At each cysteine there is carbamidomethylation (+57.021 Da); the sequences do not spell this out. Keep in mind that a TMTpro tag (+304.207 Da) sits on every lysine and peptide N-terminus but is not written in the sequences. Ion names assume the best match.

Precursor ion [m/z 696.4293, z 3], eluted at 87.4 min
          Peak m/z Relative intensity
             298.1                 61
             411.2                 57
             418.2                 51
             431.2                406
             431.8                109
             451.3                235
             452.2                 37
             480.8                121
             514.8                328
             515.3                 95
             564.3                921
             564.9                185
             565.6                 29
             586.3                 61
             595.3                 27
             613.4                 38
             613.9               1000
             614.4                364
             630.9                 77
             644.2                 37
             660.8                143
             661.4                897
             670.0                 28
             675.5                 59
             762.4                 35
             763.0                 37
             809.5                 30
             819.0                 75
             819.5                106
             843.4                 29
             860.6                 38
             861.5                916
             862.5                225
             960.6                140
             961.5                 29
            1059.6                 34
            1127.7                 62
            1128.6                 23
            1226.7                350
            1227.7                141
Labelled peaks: 451.3 = y1; 861.5 = y5; 431.2 = y5++; 960.6 = y6; 480.8 = y6++; 1059.6 = y7; 418.2 = b1; 515.3 = b2; 514.8 = b7++; 1127.7 = b8; 1226.7 = b9; 613.9 = b9++; 762.4 = b12++; 819.0 = b13++; 675.5 = y3-H2O; 564.3 = y2 or b8++; 452.2 = y1 iso1; 862.5 = y5 iso1; 961.5 = y6 iso1; 1128.6 = b8 iso1; 1227.7 = b9 iso1
Leading candidate: LPQLSNAVVPAELK [0.99]
Calculated mass: 2086.2647 Da
Share of listed intensity explained: 69%
Bonds covered: 7 of 13
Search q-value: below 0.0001
From protein: Methylenetetrahydrofolate reductase (KY5_2086c, A0A291Q6N7)
Position in protein: 214-227
Neutral mass: 2086.266 Da

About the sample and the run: The sample material stems from Streptomyces formicae. The sample: material: whole-cell biomass; medium: SFM agar; time: 5 days growth. The proteins were cleaved with trypsin. Acquisition details: instrument Orbitrap Eclipse, fragmentation CID. Fragment m/z values are accurate only to about 0.5.